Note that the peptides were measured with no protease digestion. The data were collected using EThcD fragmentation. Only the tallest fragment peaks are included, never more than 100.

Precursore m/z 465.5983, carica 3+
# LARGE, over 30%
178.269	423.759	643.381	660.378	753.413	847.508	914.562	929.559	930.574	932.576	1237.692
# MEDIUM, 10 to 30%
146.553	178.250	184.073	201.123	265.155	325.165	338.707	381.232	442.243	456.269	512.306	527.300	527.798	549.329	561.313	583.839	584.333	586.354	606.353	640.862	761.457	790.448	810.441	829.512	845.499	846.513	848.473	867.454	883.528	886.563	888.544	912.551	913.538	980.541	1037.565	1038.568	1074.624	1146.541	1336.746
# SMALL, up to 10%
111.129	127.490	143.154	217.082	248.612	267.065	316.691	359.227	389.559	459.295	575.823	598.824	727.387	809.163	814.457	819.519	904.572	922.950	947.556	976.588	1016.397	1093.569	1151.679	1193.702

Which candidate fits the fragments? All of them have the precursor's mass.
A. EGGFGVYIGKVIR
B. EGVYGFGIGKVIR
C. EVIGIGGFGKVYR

Choose C, EVIGIGGFGKVYR.

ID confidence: very high, 99%
Fragment annotation: 442.243: y_8++, 527.300: y_10++ +GI, 583.839: y_11++ +I, 389.559: y_11+++, 549.329: z_4, 606.353: z_5 +G, 753.413: z_6 +F, 810.441: z_7 +G, 867.454: z_8 +G, 980.541: z_9 +I, 1037.565: z_10 +G, 575.823: z_11++ +I, 512.306: b_5, 359.227: c_3 +EVI, 586.354: c_6 +GIG, 643.381: c_7 +G, 790.448: c_8 +F, 1074.624: c_11 +GKV, 1237.692: c_12 +Y, 1038.568: z_10+H, 201.123: a_2, 527.798: y_10++ iso1